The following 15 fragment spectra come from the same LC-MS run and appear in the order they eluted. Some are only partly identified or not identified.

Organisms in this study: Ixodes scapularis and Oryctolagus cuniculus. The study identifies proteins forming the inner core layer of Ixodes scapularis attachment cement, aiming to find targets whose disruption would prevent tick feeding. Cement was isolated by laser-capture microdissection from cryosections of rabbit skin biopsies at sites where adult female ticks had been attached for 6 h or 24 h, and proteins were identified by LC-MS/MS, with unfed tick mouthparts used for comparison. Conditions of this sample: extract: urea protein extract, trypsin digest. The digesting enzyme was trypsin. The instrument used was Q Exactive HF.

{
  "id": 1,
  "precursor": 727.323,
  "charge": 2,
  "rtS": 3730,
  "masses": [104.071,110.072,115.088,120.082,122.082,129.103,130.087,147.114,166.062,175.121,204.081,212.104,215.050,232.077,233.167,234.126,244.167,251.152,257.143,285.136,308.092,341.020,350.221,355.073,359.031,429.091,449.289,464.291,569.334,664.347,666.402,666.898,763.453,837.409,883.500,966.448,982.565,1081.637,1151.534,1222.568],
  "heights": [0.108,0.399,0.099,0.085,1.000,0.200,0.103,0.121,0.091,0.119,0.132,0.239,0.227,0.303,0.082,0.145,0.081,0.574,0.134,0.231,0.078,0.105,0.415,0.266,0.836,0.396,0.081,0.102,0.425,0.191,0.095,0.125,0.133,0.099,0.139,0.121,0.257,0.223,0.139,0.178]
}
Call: AC(cam)AGQEDEEGFIK (secure)
Annotated peaks: 120.08 [immonium F]; 129.10 [y1-H2O]; 130.09 [y1-NH3]; 147.11 [y1]; 204.08 [a2]; 232.08 [b2]; 464.29 [y4]; 837.41 [y7]; 966.45 [y8]; 1151.53 [y10]; 1222.57 [y11]

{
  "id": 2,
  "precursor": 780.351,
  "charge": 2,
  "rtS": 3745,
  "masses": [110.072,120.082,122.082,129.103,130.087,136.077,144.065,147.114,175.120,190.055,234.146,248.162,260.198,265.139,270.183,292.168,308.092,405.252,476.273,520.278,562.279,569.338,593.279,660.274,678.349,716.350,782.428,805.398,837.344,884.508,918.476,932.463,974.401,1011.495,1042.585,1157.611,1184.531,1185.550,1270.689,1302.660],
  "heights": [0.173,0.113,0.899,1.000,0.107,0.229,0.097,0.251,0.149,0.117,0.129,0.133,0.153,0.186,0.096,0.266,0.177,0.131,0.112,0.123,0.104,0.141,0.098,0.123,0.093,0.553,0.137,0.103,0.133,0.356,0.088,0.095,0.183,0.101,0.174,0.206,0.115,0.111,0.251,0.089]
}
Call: FGGNPLHC(cam)DC(cam)NLR (probable)
Annotated peaks: 110.07 [immonium H]; 120.08 [immonium F]; 175.12 [y1]; 562.28 [y4]; 660.27 [y5-NH3]; 837.34 [y6]; 974.40 [y7]; 1184.53 [y9]

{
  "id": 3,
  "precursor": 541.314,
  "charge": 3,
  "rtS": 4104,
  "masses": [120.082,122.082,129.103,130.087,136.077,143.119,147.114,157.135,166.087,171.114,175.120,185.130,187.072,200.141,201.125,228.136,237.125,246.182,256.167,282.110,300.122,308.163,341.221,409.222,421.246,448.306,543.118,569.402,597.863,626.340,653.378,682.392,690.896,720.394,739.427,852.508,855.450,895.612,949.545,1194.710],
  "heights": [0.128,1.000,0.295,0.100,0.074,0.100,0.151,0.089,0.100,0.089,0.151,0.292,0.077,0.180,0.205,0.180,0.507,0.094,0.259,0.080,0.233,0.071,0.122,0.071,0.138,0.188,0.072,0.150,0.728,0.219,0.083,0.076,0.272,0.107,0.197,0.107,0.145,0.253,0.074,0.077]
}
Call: AGLGEPSDPTKPLIVK (probable)
Annotated peaks: 129.10 [y1-H2O]; 130.09 [y1-NH3]; 147.11 [y1]; 228.14 [int GLG]; 246.18 [y2]; 282.11 [int PSD-H2O]; 300.12 [int PSD]; 448.31 [y8^2]; 569.40 [y5]; 597.86 [y11^2]; 653.38 [y12-H2O^2]; 690.90 [y13^2]; 895.61 [y8]; 1194.71 [y11]

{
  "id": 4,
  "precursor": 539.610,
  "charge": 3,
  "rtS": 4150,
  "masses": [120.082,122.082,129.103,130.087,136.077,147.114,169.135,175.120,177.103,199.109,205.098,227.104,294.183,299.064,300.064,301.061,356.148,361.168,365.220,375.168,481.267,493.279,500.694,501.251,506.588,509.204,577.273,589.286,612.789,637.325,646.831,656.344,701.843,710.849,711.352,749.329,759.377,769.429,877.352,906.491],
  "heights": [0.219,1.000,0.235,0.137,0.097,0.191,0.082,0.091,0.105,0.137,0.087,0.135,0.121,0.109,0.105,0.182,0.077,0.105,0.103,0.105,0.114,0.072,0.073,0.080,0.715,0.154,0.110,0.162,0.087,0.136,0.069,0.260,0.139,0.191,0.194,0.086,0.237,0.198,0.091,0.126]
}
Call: VPEEQQHLYQAFK (secure)
Annotated peaks: 120.08 [immonium F]; 129.10 [y1-H2O]; 130.09 [y1-NH3]; 136.08 [immonium Y]; 147.11 [y1]; 169.14 [a2]; 294.18 [y2]; 356.15 [int PEE]; 365.22 [y3]; 493.28 [y4]; 506.59 [y12^3]; 637.33 [y10-H2O^2]; 656.34 [y5]; 701.84 [y11-H2O^2]; 710.85 [y11^2]; 711.35 [y11^2 iso1]; 749.33 [int PEEQQH]; 759.38 [y12^2]; 769.43 [y6]; 906.49 [y7]

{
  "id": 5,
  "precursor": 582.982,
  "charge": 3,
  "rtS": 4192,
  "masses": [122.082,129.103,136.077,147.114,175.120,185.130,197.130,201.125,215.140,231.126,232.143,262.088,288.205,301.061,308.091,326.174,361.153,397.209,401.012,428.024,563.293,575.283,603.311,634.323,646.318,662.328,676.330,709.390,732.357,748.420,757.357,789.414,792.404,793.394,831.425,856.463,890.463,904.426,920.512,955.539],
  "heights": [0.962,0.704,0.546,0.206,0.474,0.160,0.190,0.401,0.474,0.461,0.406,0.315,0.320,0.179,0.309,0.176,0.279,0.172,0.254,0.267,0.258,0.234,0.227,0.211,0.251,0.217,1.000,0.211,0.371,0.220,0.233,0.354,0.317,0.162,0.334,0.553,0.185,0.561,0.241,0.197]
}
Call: KHPSENVVFAEFSKK (probable)
Annotated peaks: 129.10 [y1-H2O]; 147.11 [y1]; 709.39 [y6]; 792.40 [b7]; 856.46 [y7]; 955.54 [y8]

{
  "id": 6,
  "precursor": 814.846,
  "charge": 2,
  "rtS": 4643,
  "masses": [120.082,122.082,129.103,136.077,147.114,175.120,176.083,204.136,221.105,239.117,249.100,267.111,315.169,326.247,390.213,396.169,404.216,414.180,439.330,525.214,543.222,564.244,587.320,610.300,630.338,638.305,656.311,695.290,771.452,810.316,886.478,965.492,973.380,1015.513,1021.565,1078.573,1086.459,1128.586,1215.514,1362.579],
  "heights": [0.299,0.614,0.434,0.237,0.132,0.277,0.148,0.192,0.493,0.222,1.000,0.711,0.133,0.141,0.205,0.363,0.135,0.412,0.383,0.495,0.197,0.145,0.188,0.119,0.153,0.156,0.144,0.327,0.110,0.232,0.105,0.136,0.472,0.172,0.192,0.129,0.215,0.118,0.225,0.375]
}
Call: EHFEIYDMC(cam)AEGK (secure)
Annotated peaks: 120.08 [immonium F]; 129.10 [y1-H2O]; 136.08 [immonium Y]; 147.11 [y1]; 204.14 [y2]; 239.12 [a2]; 249.10 [b2-H2O]; 267.11 [b2]; 315.17 [y3-H2O]; 396.17 [b3-H2O]; 404.22 [y4]; 414.18 [b3]; 525.21 [b4-H2O]; 543.22 [b4]; 564.24 [y5]; 656.31 [b5]; 695.29 [y6]; 810.32 [y7]; 973.38 [y8]; 1086.46 [y9]; 1215.51 [y10]; 1362.58 [y11]

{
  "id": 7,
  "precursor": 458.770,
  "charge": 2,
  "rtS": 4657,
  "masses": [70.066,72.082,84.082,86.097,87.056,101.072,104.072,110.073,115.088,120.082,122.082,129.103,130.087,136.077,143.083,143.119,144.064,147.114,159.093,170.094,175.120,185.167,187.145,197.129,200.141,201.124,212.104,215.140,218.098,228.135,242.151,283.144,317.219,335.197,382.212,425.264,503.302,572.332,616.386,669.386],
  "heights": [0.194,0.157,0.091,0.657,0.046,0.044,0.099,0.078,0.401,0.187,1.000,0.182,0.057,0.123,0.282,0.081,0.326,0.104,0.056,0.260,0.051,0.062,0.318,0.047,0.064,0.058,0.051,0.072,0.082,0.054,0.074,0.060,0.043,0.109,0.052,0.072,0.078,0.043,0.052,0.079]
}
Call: AASAIWAVK (secure)
Annotated peaks: 72.08 [immonium V]; 84.08 [immonium K-NH3]; 86.10 [immonium L/I]; 115.09 [a2]; 129.10 [y1-H2O]; 130.09 [y1-NH3]; 143.08 [b2]; 147.11 [y1]; 159.09 [immonium W]; 212.10 [b3-H2O]; 283.14 [b4-H2O]; 317.22 [y3]; 503.30 [y4]; 616.39 [y5]

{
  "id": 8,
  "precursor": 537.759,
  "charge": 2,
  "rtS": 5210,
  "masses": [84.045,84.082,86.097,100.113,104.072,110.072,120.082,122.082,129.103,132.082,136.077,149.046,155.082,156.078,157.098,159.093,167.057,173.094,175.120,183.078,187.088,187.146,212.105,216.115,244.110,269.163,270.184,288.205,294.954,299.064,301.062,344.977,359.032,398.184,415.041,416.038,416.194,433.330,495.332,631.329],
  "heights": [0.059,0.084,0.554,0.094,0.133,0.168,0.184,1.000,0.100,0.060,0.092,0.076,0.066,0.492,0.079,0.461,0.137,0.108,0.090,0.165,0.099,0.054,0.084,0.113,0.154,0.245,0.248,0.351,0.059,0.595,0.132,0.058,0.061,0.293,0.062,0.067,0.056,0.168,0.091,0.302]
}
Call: EAGWPMDIR (probable)
Annotated peaks: 84.05 [immonium E-H2O]; 86.10 [immonium L/I]; 159.09 [immonium W]; 173.09 [a2]; 175.12 [y1]; 183.08 [b2-H2O]; 288.21 [y2]; 631.33 [y5]

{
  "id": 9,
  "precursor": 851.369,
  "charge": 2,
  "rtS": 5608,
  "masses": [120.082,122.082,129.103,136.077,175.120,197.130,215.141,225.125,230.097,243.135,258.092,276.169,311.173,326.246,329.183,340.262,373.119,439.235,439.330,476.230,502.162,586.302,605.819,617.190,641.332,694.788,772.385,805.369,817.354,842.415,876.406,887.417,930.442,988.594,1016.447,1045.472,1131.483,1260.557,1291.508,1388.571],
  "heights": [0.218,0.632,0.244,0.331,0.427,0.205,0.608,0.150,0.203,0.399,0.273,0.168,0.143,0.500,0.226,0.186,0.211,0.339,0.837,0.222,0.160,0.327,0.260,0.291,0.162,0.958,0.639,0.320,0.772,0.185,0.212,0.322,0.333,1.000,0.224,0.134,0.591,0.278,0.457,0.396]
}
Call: ELAPC(cam)DEDWFYTR (secure)
Annotated peaks: 120.08 [immonium F]; 136.08 [immonium Y]; 175.12 [y1]; 215.14 [a2]; 225.13 [b2-H2O]; 230.10 [int PC(cam)-CO]; 243.14 [b2]; 258.09 [int PC(cam)]; 276.17 [y2]; 373.12 [int PC(cam)D]; 439.24 [y3]; 502.16 [int PC(cam)DE]; 586.30 [y4]; 617.19 [int PC(cam)DED]; 694.79 [y10^2]; 772.39 [y5]; 887.42 [y6]; 1016.45 [y7]; 1131.48 [y8]; 1291.51 [y9]; 1388.57 [y10]
Further peaks fit a co-eluting peptide: QSLLSQDLPEDWDR (2+), giving 329.18 [b3]; 476.23 [y3]; 817.35 [y6]; 930.44 [y7]; 1045.47 [y8]; 1260.56 [y10]

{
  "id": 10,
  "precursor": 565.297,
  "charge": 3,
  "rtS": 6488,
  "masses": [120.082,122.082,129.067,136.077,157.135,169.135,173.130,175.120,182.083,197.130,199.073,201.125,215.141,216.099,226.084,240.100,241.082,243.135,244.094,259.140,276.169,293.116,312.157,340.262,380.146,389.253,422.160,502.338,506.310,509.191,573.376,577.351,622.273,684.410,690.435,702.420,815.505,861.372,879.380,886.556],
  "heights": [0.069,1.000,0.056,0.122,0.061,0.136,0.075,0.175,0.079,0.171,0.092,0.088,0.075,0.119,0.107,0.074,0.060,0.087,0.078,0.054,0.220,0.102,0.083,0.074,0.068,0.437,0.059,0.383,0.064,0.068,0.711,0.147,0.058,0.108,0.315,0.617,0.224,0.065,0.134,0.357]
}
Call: ISEYEEQLEALLTR (secure)
Annotated peaks: 136.08 [immonium Y]; 173.13 [a2]; 175.12 [y1]; 197.13 [int LT-H2O]; 201.13 [b2]; 215.14 [int LT]; 243.14 [int LE]; 259.14 [y2-NH3]; 276.17 [y2]; 293.12 [int EY]; 312.16 [b3-H2O]; 380.15 [int SEY]; 389.25 [y3]; 422.16 [int EYE]; 502.34 [y4]; 509.19 [int SEYE]; 573.38 [y5]; 622.27 [b5]; 684.41 [y6-H2O]; 702.42 [y6]; 815.51 [y7]; 861.37 [b7-H2O]; 879.38 [b7]

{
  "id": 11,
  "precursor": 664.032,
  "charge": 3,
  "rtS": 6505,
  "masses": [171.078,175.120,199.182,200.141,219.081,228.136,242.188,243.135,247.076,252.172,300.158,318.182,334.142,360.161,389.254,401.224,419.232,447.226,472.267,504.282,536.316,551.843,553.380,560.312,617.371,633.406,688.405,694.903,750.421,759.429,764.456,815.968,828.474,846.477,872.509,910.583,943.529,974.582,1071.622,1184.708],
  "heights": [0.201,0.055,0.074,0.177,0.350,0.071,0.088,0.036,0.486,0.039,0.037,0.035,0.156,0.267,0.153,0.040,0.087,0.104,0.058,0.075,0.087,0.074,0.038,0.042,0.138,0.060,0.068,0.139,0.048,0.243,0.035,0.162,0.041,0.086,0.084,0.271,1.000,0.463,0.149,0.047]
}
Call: DMLIEGFIKPSAAIDLTR (secure)
Annotated peaks: 175.12 [y1]; 219.08 [a2]; 242.19 [int IK]; 243.14 [int IE]; 247.08 [b2]; 300.16 [int IEG]; 318.18 [int GFI]; 334.14 [int EGF]; 360.16 [b3]; 389.25 [y3]; 447.23 [int IEGF]; 472.27 [y9^2]; 504.28 [y4]; 536.32 [y10^2]; 617.37 [y5]; 688.41 [y6]; 694.90 [y13^2]; 750.42 [y14-H2O^2]; 815.97 [y15^2]; 846.48 [y8]; 872.51 [y16^2]; 943.53 [y9]; 1071.62 [y10]; 1184.71 [y11]

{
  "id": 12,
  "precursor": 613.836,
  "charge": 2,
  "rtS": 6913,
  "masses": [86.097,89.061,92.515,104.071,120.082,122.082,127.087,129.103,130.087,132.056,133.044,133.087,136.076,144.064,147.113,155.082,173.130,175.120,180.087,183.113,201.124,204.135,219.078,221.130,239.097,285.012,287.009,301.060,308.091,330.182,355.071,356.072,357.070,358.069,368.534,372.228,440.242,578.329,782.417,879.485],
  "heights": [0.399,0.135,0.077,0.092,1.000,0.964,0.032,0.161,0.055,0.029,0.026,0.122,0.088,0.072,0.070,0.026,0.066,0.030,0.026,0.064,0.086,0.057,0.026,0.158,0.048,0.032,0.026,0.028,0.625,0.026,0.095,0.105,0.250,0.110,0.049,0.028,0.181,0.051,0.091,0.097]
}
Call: ISFPGFFNIGK (secure)
Annotated peaks: 86.10 [immonium L/I]; 120.08 [immonium F]; 129.10 [y1-H2O]; 130.09 [y1-NH3]; 147.11 [y1]; 173.13 [a2]; 183.11 [b2-H2O]; 201.12 [b2]; 204.14 [y2]; 330.18 [b3-H2O]; 440.24 [y8^2]; 578.33 [y5]; 782.42 [y7]; 879.49 [y8]

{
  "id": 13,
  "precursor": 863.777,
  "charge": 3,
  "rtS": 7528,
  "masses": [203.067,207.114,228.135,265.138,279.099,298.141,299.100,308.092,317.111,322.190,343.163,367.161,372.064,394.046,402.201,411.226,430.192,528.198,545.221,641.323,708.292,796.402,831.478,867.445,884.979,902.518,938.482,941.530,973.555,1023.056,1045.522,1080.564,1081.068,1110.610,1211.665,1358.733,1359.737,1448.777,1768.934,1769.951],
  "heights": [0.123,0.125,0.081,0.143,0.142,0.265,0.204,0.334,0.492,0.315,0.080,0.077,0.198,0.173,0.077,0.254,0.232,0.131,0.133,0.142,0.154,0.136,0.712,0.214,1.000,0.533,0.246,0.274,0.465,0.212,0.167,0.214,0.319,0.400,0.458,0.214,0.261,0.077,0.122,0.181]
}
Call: DSNLDYIPAELFTHAAPAVLEFR (secure)
Annotated peaks: 203.07 [b2]; 228.14 [int NL]; 279.10 [int DY]; 298.14 [int PAE]; 299.10 [b3-H2O]; 317.11 [b3]; 322.19 [y2]; 343.16 [int NLD]; 402.20 [a4]; 411.23 [int IPAE]; 430.19 [b4]; 528.20 [b5-NH3]; 545.22 [b5]; 708.29 [b6]; 831.48 [y7]; 884.98 [y16^2]; 902.52 [y8]; 941.53 [y17^2]; 973.56 [y9]; 1023.06 [y18^2]; 1080.56 [y19^2]; 1081.07 [y19^2 iso1]; 1110.61 [y10]; 1211.67 [y11]; 1358.73 [y12]; 1359.74 [y12 iso1]; 1768.93 [y16]; 1769.95 [y16 iso1]

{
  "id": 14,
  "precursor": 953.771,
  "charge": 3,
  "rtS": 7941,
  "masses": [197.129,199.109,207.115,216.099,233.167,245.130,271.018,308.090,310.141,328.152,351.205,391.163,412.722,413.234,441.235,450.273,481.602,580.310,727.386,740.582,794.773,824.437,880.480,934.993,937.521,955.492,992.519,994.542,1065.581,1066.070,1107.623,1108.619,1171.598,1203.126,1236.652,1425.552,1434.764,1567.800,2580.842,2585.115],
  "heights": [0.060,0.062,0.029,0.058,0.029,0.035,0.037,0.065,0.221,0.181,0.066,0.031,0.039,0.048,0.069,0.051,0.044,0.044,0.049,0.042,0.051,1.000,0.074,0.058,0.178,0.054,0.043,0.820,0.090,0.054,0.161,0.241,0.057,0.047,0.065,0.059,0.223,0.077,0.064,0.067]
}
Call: SFM(ox)MDGDMSM(ox)FLPTEIGLPFYLER (outside chance); else SFMM(ox)DGDMSM(ox)FLPTEIGLPFYLER (outside chance); else SFM(ox)MDGDM(ox)SMFLPTEIGLPFYLER (outside chance); else SFMM(ox)DGDM(ox)SMFLPTEIGLPFYLER (outside chance)
The site of the modification is ambiguous.
Annotated peaks for the first candidate: 199.11 [int PT]; 207.12 [a2]; 245.13 [int PF]; 310.14 [int PTE-H2O]; 328.15 [int PTE]; 412.72 [y6^2]; 441.24 [int LPTE]; 580.31 [y4]; 727.39 [y5]; 824.44 [y6]; 937.52 [y7]; 994.54 [y8]; 1107.62 [y9]; 1236.65 [y10]; 1425.55 [b12]; 1434.76 [y12]

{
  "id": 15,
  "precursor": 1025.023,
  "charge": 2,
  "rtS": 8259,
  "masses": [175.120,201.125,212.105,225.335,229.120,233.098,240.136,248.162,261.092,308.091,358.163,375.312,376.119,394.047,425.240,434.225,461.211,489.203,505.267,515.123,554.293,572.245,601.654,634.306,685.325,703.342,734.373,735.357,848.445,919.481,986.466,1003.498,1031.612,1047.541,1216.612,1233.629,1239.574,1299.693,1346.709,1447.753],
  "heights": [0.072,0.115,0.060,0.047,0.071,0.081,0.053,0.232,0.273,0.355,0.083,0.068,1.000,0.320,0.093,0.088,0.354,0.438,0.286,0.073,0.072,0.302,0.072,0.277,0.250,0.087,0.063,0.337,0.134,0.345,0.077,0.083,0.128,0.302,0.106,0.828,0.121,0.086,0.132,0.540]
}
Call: MEDIITLWQALTEAADTK (secure)
Annotated peaks: 201.13 [int DI-CO]; 229.12 [int DI]; 233.10 [a2]; 248.16 [y2]; 261.09 [b2]; 358.16 [int EDI]; 376.12 [b3]; 434.23 [y4]; 461.21 [a4]; 489.20 [b4]; 505.27 [y5]; 634.31 [y6]; 685.33 [b6-H2O]; 703.34 [b6]; 735.36 [y7]; 848.45 [y8]; 919.48 [y9]; 1047.54 [y10]; 1216.61 [y11-NH3]; 1233.63 [y11]; 1346.71 [y12]; 1447.75 [y13]